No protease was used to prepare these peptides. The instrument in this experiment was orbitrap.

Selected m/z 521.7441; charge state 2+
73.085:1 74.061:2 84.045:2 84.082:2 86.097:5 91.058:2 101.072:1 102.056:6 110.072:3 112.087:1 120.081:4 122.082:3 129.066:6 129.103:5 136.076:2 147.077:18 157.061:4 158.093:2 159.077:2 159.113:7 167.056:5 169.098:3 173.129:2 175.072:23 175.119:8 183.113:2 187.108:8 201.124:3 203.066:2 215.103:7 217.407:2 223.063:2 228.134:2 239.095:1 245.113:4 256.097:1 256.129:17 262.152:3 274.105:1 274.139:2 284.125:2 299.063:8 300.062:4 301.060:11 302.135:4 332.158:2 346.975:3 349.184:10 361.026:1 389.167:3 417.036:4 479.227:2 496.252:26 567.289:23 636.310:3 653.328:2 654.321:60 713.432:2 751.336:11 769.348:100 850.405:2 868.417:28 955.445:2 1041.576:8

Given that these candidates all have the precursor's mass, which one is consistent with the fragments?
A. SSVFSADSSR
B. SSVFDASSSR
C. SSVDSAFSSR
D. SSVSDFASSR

SSVDSAFSSR, labeled C.

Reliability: very strong
Peaks accounted for: 112.087 -> imm(R-NH3); 120.081 -> imm(F); 147.077 -> a2; 157.061 -> b2-H2O; 158.093 -> y1-NH3; 159.077 -> internal SA; 159.113 -> internal SV-CO; 169.098 -> internal SV-H2O; 175.072 -> b2; 175.119 -> y1; 187.108 -> internal SV; 203.066 -> internal DS; 215.103 -> internal VD; 256.129 -> b3-H2O; 262.152 -> y2; 274.105 -> internal DSA; 274.139 -> b3; 284.125 -> internal SVD-H2O; 302.135 -> internal SVD; 332.158 -> y3-NH3; 349.184 -> y3; 389.167 -> b4; 479.227 -> y4-NH3; 496.252 -> y4; 567.289 -> y5; 636.310 -> y6-H2O; 654.321 -> y6; 751.336 -> y7-H2O; 769.348 -> y7; 850.405 -> y8-H2O; 868.417 -> y8; 955.445 -> y9